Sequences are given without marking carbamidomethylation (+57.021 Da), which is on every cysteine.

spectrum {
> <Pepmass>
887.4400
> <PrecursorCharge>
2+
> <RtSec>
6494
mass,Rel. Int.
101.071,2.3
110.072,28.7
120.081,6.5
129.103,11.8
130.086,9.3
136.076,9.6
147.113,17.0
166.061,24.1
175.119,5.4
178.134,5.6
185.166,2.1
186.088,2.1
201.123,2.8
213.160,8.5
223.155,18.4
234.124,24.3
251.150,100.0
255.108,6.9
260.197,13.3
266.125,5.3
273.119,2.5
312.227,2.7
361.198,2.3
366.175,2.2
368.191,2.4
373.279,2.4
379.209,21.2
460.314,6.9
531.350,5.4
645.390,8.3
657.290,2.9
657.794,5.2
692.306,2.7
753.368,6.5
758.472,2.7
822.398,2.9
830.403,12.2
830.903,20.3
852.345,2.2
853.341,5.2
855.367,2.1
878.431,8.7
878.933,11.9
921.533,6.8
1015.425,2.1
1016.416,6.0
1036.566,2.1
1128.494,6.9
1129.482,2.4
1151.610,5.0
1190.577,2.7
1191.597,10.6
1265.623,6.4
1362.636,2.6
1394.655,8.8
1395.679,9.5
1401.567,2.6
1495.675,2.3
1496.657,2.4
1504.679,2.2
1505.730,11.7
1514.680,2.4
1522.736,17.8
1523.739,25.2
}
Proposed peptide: LHQEDN[+0.9840]DYINASLIK, 75% / LHQEDNDYINASLIK selected as M+1, 25%
The extra dalton could be deamidation or an isotope peak.
Protein: Tyrosine-protein phosphatase non-receptor type 1 (PTPN1, P18031)
Observed mass: 1772.865 Da
Explained peaks for the first candidate:
251.150: b2+
110.072: H immonium
1523.739: y13+
379.209: b3+
830.903: y14++
223.155: a2+
147.113: y1+
260.197: y2+
878.933: prec-NH3++
129.103: y1-H2O+
1505.730: y13-H2O+
136.076: Y immonium
1395.679: y12+
130.086: y1-NH3+
878.431: prec-H2O++
645.390: y6+
460.314: y4+
255.108: internal NAS-H2O
921.533: y8+
753.368: y13-H2O++
531.350: y5+
266.125: internal HQ
657.794: b11++
853.341: b7+
1151.610: y10+
201.123: internal SL
758.472: y7+
692.306: b12-H2O++
1401.567: b12+
273.119: internal NAS
1514.680: b13+
1129.482: b9+
373.279: y3+
1496.657: b13-H2O+
361.198: b3-H2O+
101.071: Q immonium
186.088: internal NA
1036.566: y9+

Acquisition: The biological source of the sample is Homo sapiens. Conditions of this sample: material: formalin-fixed paraffin-embedded tumor tissue; clinical group: diffuse large B-cell lymphoma; mixed: patient tumor and super-SILAC cell line standard; extract: tryptic peptides, strong anion exchange fractionation. The proteins underwent trypsin digestion. Method used for fragmentation: HCD.